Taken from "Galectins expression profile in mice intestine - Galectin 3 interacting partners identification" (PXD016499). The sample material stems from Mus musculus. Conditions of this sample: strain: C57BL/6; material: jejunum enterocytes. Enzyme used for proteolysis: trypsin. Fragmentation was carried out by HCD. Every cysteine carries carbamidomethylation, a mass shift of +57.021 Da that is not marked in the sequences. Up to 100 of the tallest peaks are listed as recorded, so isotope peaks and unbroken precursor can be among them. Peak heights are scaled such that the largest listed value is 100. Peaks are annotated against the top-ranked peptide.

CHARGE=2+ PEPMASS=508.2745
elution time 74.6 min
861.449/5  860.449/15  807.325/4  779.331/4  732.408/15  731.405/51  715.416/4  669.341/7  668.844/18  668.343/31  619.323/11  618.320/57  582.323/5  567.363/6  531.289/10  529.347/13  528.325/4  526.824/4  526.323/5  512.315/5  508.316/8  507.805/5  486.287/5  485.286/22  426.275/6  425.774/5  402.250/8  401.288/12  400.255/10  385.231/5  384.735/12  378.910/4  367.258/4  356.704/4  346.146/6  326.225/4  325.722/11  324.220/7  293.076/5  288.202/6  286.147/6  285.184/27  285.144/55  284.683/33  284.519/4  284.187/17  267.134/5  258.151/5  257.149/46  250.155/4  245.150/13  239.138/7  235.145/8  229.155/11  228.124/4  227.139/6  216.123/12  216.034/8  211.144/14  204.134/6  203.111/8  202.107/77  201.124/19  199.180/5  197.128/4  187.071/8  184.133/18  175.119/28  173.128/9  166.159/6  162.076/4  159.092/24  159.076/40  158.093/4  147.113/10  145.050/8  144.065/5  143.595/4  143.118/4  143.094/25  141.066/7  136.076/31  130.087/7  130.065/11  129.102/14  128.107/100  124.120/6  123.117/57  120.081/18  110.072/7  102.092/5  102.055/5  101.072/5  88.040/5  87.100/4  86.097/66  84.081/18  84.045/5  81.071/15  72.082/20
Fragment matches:
mz,ion
175.12,y1+
402.25,y3+
531.29,y4+
618.32,y5+
731.41,y6+
860.45,y7+
285.14,b2+
158.09,y1-NH3+
267.13,b2-H2O+
128.11,a1+
257.15,a2+
84.05,immonium E-H2O
86.10,immonium L/I
102.06,immonium E
87.10,immonium L/I iso1
258.15,a2+ iso1
286.15,b2+ iso1
619.32,y5+ iso1
732.41,y6+ iso1
861.45,y7+ iso1
Likeliest peptide: [Acetyl]-IEISELNR (confidence 0.80) / something else (confidence 0.20)
Neutral mass: 1014.534 Da